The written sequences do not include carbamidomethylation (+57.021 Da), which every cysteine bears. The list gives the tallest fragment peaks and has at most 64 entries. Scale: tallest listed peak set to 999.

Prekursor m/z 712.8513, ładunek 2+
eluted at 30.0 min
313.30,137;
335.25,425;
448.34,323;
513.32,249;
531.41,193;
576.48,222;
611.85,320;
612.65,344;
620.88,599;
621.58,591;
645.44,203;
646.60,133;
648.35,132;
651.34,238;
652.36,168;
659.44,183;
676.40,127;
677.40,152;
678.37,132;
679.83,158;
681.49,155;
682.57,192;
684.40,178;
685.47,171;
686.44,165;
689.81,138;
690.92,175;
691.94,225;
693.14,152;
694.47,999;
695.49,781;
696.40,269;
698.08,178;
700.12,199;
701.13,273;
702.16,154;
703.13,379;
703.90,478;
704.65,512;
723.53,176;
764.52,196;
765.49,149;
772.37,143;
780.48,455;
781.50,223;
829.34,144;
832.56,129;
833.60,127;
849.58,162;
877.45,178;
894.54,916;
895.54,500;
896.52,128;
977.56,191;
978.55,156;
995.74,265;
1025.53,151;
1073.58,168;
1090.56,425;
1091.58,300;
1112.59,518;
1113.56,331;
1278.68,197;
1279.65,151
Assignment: AIQSMNGFQIGMK
Reliability: high
Molecular formula: C61H101N17O18S2 | Calculated mass: 1423.6952 Da | Error: -5.0 ppm | Intensity explained: 47% | From protein: CUGBP Elav-like family member 1 (CELF1, Q92879) | Position in protein: 458-470 | Peptide ends: one end was not made by the enzyme
Peak identities:
b3 313.30
y3 335.25
y4 448.34
b5-H2O 513.32
b5 531.41
y5 576.48
y11++ 620.88
b6 645.44
y12++ 677.40
b7-H2O 684.40
precursor-H2O++ 703.90
y6 723.53
y7 780.48
y7 M+1 781.50
b8 849.58
y8-NH3 877.45
y8 894.54
y8 M+1 895.54
b9 977.56
y9 1025.53
b10-NH3 1073.58
b10 1090.56
b10 M+1 1091.58
y10 1112.59
y10 M+1 1113.56
b12 1278.68
b12 M+1 1279.65

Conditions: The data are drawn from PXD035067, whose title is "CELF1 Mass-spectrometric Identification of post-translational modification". The sample analysed here came from Homo sapiens. Experimental condition: strain: MCF-10A; material: cells, GFP-CELF1 immunoprecipitate gel band; genotype: overexpression of GFP-tagged wild-type CELF1; extract: trypsin digest. Proteins were subjected to digestion with trypsin. Data were collected with CID fragmentation on Orbitrap Fusion Lumos. Low-resolution MS/MS; allow 0.5 m/z on fragment masses.